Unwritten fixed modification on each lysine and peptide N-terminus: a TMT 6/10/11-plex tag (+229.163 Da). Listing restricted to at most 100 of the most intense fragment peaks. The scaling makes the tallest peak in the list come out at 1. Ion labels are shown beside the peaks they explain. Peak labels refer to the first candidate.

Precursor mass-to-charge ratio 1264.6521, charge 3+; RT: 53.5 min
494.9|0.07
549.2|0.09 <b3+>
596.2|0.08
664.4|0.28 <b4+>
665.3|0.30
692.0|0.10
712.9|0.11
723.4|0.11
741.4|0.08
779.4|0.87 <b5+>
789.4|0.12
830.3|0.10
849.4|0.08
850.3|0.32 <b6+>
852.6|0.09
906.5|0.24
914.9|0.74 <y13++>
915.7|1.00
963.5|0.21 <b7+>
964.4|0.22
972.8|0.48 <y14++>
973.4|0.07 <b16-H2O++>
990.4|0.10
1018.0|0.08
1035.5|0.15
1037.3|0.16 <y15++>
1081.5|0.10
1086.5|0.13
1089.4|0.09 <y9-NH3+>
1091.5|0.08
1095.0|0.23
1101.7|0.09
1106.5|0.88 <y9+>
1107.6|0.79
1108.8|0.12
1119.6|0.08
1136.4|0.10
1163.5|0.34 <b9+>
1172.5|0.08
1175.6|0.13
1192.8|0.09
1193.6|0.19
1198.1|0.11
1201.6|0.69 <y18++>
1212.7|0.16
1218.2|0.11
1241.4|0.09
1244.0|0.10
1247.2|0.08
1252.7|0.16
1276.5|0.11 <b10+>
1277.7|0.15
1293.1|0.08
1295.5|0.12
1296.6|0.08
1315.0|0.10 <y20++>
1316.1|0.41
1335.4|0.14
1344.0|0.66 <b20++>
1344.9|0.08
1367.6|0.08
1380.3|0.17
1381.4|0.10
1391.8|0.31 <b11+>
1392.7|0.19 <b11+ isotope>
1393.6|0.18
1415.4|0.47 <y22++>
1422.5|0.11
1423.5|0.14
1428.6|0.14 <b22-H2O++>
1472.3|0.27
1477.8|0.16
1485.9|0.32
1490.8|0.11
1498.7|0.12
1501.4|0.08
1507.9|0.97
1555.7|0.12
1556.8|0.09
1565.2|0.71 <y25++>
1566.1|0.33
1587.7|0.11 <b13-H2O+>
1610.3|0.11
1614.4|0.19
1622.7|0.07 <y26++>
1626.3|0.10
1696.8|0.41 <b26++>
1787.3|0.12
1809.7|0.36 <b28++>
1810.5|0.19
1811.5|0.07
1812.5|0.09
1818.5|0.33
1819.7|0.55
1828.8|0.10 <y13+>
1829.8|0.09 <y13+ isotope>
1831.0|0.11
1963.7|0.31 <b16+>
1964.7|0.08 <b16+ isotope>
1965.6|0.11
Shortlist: {"TAFDDAIAELDTLNEDSYKDSTLIM(diox)QLLR": 0.80, "anything else": 0.20}
Neutral mass: 3790.934 Da

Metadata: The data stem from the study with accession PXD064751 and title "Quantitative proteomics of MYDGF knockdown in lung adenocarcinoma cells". The sample is from Homo sapiens. The digest was prepared with trypsin. Setup: Orbitrap Fusion Lumos, CID. Fragment m/z values are accurate only to about 0.5.